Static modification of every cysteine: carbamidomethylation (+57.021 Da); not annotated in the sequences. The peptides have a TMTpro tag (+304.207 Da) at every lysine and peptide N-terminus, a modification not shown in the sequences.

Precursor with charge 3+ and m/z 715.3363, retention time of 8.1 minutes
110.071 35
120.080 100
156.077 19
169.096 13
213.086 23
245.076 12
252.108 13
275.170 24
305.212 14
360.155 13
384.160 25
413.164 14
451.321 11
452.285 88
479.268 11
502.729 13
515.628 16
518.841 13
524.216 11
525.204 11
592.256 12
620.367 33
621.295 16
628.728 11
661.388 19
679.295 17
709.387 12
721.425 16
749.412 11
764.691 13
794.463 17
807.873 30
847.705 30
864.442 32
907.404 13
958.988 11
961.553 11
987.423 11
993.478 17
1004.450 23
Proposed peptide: FPAEDEFPDLSAHNNH
Chance of being right: 99%
PTMs: only the fixed ones | Theoretical neutral mass: 2142.9931 Da | Explained intensity: 68% | Bond coverage: 11 of 15 | From protein: Creatine kinase B-type (CKB, P12277) | Organism: Homo sapiens
Annotated peaks: 110.071 = H immonium | 120.080 = F immonium | 156.077 = y1 | 169.096 = internal PA | 213.086 = internal PD | 245.076 = internal ED | 252.108 = y2-H2O | 305.212 = whole tag | 360.155 = internal FPD | 384.160 = y3 | 413.164 = internal PAED | 452.285 = b1 | 502.729 = y9(2+) | 592.256 = y5 | 620.367 = b3 | 621.295 = internal PDLSAH | 679.295 = y6 | 749.412 = b4 | 864.442 = b5 | 907.404 = y8 | 987.423 = y9-NH3 | 993.478 = b6 | 1004.450 = y9

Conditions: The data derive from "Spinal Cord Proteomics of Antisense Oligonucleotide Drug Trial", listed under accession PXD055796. The biological source of the sample is Homo sapiens. Conditions of this sample: run type: fraction series; material: spinal cord tissue; extract: high-pH reversed-phase peptide fraction; fraction: 49. For digestion, trypsin was used. Note that the data were acquired on Orbitrap Astral with HCD fragmentation.